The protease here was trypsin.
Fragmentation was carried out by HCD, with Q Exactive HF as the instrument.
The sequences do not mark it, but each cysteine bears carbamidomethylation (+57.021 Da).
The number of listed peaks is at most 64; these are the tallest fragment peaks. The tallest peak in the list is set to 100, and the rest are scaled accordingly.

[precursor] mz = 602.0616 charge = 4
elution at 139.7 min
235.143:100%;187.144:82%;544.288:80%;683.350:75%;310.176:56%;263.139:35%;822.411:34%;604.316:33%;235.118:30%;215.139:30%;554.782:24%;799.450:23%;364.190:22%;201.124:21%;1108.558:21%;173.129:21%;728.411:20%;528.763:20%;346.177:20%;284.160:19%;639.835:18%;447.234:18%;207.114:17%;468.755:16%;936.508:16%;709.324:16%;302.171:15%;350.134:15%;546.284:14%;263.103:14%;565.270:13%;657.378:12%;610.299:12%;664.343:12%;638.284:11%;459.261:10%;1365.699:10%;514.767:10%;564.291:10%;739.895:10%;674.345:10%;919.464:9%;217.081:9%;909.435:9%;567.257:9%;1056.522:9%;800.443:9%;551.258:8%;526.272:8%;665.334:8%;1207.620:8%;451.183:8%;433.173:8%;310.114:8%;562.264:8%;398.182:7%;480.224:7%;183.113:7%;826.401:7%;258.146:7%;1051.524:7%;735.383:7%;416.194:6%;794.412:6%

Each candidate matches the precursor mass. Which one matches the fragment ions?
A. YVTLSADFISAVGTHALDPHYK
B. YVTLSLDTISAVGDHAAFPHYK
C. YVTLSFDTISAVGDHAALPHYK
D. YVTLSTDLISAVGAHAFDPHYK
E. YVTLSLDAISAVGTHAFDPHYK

C. Matched fragment ions of the b and y series: 5 for A, 7 for B, 21 for C, 5 for D and 5 for E.

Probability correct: 99%
Ion assignments: 235.143: a2, 187.144: TL-28 internal, 544.288: y4, 683.350: y13^2+, 310.176: y2, 263.139: b2, 604.316: y11^2+, 235.118: PH internal, 215.139: TL internal, 554.782: y10^2+, 799.450: y7, 364.190: b3, 201.124: VT internal, 1108.558: y10, 173.129: VT-28 internal, 728.411: y6, 346.177: b3-18, 284.160: TLS-18 internal, 639.835: y12^2+, 447.234: y3, 468.755: y8^2+, 936.508: y8, 302.171: TLS internal, 350.134: SFD internal, 263.103: FD internal, 657.378: y5, 459.261: b4-18, 1365.699: y13, 739.895: y14^2+, 674.345: y13-18^2+, 217.081: DT internal, 909.435: b8-18, 526.272: y9^2+, 1207.620: y11, 451.183: SFDT internal, 310.114: GDH internal, 398.182: PHY internal, 183.113: VT-18 internal, 826.401: b7, 258.146: SAV internal, 1051.524: y9